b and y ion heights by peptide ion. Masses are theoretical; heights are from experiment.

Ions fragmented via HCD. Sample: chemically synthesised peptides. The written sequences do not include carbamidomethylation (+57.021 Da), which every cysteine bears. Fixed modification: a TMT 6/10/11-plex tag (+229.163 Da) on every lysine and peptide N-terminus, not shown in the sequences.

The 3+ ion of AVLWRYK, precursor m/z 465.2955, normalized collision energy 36
270.173	3 [y2²⁺]
301.207	35 [b1]
348.224	5 [y3²⁺]
376.276	87 [y1]
400.276	89 [b2]
428.274	33 [b5²⁺]
441.263	9 [y4²⁺]
497.805	9 [y5²⁺]
509.805	3 [b6²⁺]
513.360	100 [b3]
539.339	96 [y2]
547.340	20 [y6²⁺]
699.439	16 [b4]
881.519	7 [y4]
994.604	4 [y5]

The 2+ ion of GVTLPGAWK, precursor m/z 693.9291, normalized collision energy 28
287.192	6 [b1]
376.276	16 [y1]
386.260	23 [b2]
394.237	2 [y5²⁺]
487.308	23 [b3]
562.355	13 [y2]
600.392	85 [b4]
633.392	2 [y3]
690.414	5 [y4]
787.466	100 [y5]
825.503	10 [b7]
900.550	10 [y6]
1001.598	12 [y7]
1011.582	6 [b8]
1100.667	3 [y8]

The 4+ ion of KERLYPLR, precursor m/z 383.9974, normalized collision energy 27
175.119	33 [y1]
383.578	67 [b5³⁺]
385.256	100 [y3]
415.929	33 [b6³⁺]
453.624	33 [b7³⁺]

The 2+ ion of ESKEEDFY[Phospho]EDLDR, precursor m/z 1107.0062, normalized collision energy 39
175.119	100 [y1]
290.146	13 [y2]
359.213	21 [b1]
403.230	91 [y3]
446.245	5 [b2]
518.257	24 [y4]
588.811	32 [b6²⁺]
647.299	5 [y5]
662.345	6 [b7²⁺]
803.503	11 [b3]
848.381	7 [b9²⁺]
890.329	4 [y6]
905.895	18 [b10²⁺]
927.903	7 [y12²⁺]
932.545	13 [b4]
1019.950	9 [b12²⁺]
1037.398	33 [y7]
1061.588	10 [b5]
1152.425	6 [y8]
1176.615	28 [b6]

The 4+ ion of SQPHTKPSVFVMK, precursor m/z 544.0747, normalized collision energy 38
317.202	11 [b1]
340.190	27 [b4²⁺]
376.276	61 [y1]
379.898	32 [b6³⁺]
390.714	23 [b5²⁺]
412.248	8 [b7³⁺]
441.259	29 [b8³⁺]
445.261	55 [b2]
465.293	18 [y8³⁺]
474.282	22 [b9³⁺]
507.316	100 [y2]
523.305	20 [b10³⁺]
569.343	28 [b6²⁺]
606.385	53 [y3]
661.385	9 [b8²⁺]
679.372	6 [b4]
697.436	26 [y8²⁺]
710.919	17 [b9²⁺]
747.960	17 [y9²⁺]
753.453	27 [y4]
784.453	12 [b10²⁺]
852.521	5 [y5]
1036.606	15 [y7]

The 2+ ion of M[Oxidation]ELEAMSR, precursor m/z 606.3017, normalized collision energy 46
175.119	100 [y1]
262.151	21 [y2]
377.206	2 [b1]
393.191	6 [y3]
464.229	48 [y4]
506.248	6 [b2]
593.271	10 [y5]
619.332	5 [b3]
706.355	24 [y6]
748.375	8 [b4]
819.412	3 [b5]
835.398	21 [y7]

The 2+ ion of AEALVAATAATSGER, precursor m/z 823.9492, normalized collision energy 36
175.119	58 [y1]
301.207	50 [b1]
304.162	3 [y2]
361.183	8 [y3]
430.250	91 [b2]
448.215	9 [y4]
501.287	95 [b3]
549.263	6 [y5]
614.371	100 [b4]
620.300	10 [y6]
691.337	11 [y7]
713.440	71 [b5]
784.477	39 [b6]
792.385	16 [y8]
855.514	23 [b7]
863.422	23 [y9]
934.459	46 [y10]
956.561	10 [b8]
1027.599	3 [b9]
1033.527	32 [y11]
1098.636	5 [b10]
1146.611	16 [y12]
1199.683	2 [b11]
1217.648	21 [y13]
1346.691	8 [y14]

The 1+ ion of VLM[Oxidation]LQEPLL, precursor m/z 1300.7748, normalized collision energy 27
329.239	7 [b1]
342.239	3 [y3]
442.323	9 [b2]
471.281	1 [y4]
589.358	13 [b3]
702.442	16 [b4]
830.501	26 [b5]
959.543	100 [b6]
972.543	2 [y8]
1056.596	3 [b7]
1169.680	15 [b8]

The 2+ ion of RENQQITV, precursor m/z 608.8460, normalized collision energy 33
118.086	2 [y1]
219.134	32 [y2]
332.218	2 [y3]
379.211	13 [b4²⁺]
386.271	3 [b1]
443.241	100 [b5²⁺]
499.783	76 [b6²⁺]
515.314	4 [b2]
550.307	58 [b7²⁺]
629.357	3 [b3]
757.415	4 [b4]
885.474	10 [b5]
998.558	7 [b6]

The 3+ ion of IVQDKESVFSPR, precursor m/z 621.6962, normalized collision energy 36
175.119	36 [y1]
272.172	29 [y2]
343.254	64 [b1]
359.204	14 [y3]
442.323	29 [b2]
506.272	14 [y4]
521.837	14 [b5²⁺]
570.381	14 [b3]
586.358	29 [b6²⁺]
589.840	100 [y8²⁺]
629.874	43 [b7²⁺]
647.354	7 [y9²⁺]
679.408	43 [b8²⁺]
685.408	50 [b4]
692.373	21 [y6]
711.383	14 [y10²⁺]
752.942	21 [b9²⁺]
760.917	36 [y11²⁺]
796.458	14 [b10²⁺]
844.985	21 [b11²⁺]

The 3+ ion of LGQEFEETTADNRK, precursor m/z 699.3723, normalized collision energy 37
323.714	100 [y3²⁺]
343.254	19 [b1]
376.276	30 [y1]
381.227	5 [y4²⁺]
400.276	8 [b2]
416.746	3 [y5²⁺]
467.269	3 [y6²⁺]
517.793	8 [y7²⁺]
528.334	16 [b3]
582.315	5 [y8²⁺]
646.420	19 [y3]
657.377	29 [b4]
761.447	5 [y4]
804.445	13 [b5]
877.431	5 [y13²⁺]
933.488	12 [b6]
1034.579	5 [y7]
1062.531	8 [b7]
1163.622	3 [y8]
1450.690	6 [b11]

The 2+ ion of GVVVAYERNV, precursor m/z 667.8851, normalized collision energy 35
118.086	6 [y1]
232.129	13 [y2]
287.192	26 [b1]
386.260	57 [b2]
388.230	45 [y3]
485.328	62 [b3]
552.324	61 [b8²⁺]
584.397	100 [b4]
609.346	66 [b9²⁺]
655.434	86 [b5]
680.336	9 [y5]
751.373	28 [y6]
818.497	40 [b6]
850.442	40 [y7]
947.540	38 [b7]
949.510	34 [y8]